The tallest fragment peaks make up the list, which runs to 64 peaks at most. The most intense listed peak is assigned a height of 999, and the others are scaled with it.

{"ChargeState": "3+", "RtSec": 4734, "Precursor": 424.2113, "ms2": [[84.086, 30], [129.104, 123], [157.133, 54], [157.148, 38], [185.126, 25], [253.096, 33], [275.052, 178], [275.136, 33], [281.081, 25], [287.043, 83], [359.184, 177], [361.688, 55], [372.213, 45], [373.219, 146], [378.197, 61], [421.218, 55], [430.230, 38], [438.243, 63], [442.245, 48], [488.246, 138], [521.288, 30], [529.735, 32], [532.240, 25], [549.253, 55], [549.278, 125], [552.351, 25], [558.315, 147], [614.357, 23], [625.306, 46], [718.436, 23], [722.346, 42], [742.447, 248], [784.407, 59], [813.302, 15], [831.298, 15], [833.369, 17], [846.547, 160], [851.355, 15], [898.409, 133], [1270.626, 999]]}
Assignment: RTYQPHN[+0.9840]TPR, probability 0.99
Modifications: deamidation on N7; Formula: C54H83N19O17; Mass error: -7.4 ppm; Share of listed intensity explained: 46%; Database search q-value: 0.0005; From protein: Large ribosomal subunit protein bL34 (rpmH, P66246); Residues: 3-12; Protein's organism: Helicobacter pylori; Neutral mass: 1269.612 Da; Order not fixed by the main ion series: R1-Y3, T8-R10
Annotated peaks: 373.219 y3, 421.218 b3, 488.246 y4, 549.253 y9-NH3++, 549.278 b4, 625.306 y5, 898.409 b7, 1270.626 precursor

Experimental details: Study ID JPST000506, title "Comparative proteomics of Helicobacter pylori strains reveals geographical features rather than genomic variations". Enzymatic digestion was performed using trypsin.